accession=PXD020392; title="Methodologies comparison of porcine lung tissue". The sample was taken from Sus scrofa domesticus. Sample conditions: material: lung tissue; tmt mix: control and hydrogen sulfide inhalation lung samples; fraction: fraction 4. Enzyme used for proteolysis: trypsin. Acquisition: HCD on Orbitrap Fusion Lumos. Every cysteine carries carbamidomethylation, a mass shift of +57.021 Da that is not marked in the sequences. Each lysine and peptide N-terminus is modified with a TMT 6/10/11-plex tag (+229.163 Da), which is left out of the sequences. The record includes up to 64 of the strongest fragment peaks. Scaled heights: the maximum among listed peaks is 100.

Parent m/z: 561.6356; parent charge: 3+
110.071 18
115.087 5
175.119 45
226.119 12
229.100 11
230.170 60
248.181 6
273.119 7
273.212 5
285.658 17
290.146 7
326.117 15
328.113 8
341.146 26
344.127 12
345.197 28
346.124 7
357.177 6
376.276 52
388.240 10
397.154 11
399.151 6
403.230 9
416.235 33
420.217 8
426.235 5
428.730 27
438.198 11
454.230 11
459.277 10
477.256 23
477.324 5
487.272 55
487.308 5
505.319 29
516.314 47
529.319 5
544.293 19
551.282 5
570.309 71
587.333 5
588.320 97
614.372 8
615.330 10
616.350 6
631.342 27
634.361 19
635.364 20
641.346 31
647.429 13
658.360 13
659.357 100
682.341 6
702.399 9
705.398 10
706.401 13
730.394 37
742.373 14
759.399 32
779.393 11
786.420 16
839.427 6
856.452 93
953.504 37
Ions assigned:
ion	m/z
b5	659.357
b4	588.320
y7	856.452
b4-H2O	570.309
cleaved tag	230.170
b3	487.272
y4	516.314
y1	175.119
y8	953.504
b6	730.394
b2	416.235
y6	759.399
b5-H2O	641.346
b1	345.197
y7^2+	428.730
y5	631.342
internal-PQD	341.146
y8^2+	477.256
y6-NH3	742.373
internal-PQ	226.119
internal-PQDL	454.230
internal-PPQD	438.198
a3	459.277
a2	388.240
a6	702.399
y3	403.230
y7-NH3^2+	420.217
y2-NH3	273.119
y2	290.146
internal-QDL	357.177
y7-NH3	839.427
internal-PQDLLD	682.341
internal-PPQDL	551.282
Peptide call: DAATAAPPQDLLDR (very strong)
Mass error: +0.7 ppm | Backbone bonds with an ion: 13 of 13 | Residues the ladder does not order: none